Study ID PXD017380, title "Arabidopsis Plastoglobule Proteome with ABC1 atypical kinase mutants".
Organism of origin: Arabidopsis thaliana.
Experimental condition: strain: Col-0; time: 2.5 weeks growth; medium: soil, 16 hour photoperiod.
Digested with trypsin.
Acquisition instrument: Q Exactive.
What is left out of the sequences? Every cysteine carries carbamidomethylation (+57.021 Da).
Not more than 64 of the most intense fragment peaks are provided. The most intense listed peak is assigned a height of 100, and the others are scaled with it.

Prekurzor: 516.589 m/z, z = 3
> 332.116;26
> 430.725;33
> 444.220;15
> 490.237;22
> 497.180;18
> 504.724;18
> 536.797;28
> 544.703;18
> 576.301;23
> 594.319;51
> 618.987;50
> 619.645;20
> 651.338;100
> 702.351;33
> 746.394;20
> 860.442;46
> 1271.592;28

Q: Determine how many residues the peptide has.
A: A total of 13 residues.

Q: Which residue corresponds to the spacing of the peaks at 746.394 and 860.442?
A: It works out to 114.048, which fits asparagine (N) (residue mass 114.043).

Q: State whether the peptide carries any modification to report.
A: No.

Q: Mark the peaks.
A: y3 490.24; y5 746.39; y6 860.44; y6++ 430.73; y8++ 536.80; y9++ 594.32; y11++ 702.35

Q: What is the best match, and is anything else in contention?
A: {"GSSEDLVNKQWER": "near certain"}